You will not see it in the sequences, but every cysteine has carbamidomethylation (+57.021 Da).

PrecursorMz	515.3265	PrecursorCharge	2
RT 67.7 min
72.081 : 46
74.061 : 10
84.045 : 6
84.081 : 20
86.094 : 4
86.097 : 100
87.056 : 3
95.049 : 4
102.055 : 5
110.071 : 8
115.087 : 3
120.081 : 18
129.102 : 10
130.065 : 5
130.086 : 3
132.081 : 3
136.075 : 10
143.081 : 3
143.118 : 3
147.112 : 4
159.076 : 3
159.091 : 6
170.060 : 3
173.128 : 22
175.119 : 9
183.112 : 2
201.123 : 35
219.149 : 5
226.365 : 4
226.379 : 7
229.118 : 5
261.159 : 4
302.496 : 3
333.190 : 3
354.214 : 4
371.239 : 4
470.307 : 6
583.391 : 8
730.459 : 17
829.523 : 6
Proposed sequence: SLVFLVPVR
Confidence: high
Lower-ranked matches: n/a
Modified residues: none
Molecular formula: C50H84N12O11
Calculated monoisotopic mass: 1028.6383 Da
Mass error: +0.2 ppm
Intensity explained: 66%
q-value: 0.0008
Protein: Integrin alpha-M (ITGAM, P11215)
Protein positions: 968-976
Protein's organism: Homo sapiens
Annotation:
* 72.08 = immonium V
* 86.10 = immonium L/I
* 120.08 = immonium F
* 173.13 = a2
* 175.12 = y1
* 183.11 = b2-H2O
* 201.12 = b2
* 261.16 = int FL
* 354.21 = y3-NH3
* 371.24 = y3
* 470.31 = y4
* 583.39 = y5
* 730.46 = y6
* 829.52 = y7

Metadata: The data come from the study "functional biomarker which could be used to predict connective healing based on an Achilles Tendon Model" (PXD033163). The sample derives from Homo sapiens. Tendon biopsies from patients with acute Achilles tendon rupture taken during surgical repair were profiled by label-free proteomics to find proteins prognostic of good versus poor 1-year patient-reported and functional outcome. The candidate eEF2 was then studied by gene silencing in fibroblasts. Recorded for this sample: material: Achilles tendon biopsy; clinical group: acute Achilles tendon rupture; method: C18 nanoLC, Q Exactive HF, data-dependent HCD. The protease used was trypsin. The fragmentation method was HCD.